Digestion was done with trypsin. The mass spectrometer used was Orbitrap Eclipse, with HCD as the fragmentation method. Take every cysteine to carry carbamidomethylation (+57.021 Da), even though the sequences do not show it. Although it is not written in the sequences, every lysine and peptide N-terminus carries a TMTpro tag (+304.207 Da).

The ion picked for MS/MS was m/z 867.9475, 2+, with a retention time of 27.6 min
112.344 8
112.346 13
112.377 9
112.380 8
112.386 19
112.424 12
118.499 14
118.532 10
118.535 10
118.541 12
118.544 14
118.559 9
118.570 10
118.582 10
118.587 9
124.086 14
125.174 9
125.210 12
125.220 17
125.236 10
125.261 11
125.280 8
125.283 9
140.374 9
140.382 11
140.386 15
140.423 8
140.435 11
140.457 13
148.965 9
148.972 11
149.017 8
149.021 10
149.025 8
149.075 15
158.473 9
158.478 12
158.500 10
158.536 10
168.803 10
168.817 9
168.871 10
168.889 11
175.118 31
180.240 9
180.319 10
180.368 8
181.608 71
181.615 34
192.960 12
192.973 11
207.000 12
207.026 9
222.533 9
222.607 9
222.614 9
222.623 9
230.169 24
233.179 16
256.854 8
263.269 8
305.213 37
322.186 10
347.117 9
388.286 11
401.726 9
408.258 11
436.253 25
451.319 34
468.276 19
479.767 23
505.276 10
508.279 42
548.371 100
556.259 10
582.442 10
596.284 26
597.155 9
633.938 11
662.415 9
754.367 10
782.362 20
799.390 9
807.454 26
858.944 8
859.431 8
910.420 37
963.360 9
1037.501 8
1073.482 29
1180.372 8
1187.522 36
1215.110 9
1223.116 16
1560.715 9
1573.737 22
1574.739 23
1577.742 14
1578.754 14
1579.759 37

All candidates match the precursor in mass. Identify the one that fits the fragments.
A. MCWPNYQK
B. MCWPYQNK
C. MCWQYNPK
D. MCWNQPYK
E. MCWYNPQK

C: MCWQYNPK. Matched fragment ions of the b and y series: 4 for A, 4 for B, 9 for C, 4 for D and 4 for E.

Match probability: 0.99
Peak annotations: 548.371 y_2; 305.213 whole tag; 910.420 b_4; 1187.522 b_6; 451.319 y_1; 1073.482 b_5; 596.284 b_2; 436.253 b_1; 782.362 b_3; 408.258 a_1; 754.367 a_3; 662.415 y_3; 859.431 parent-17^2; 858.944 parent-18^2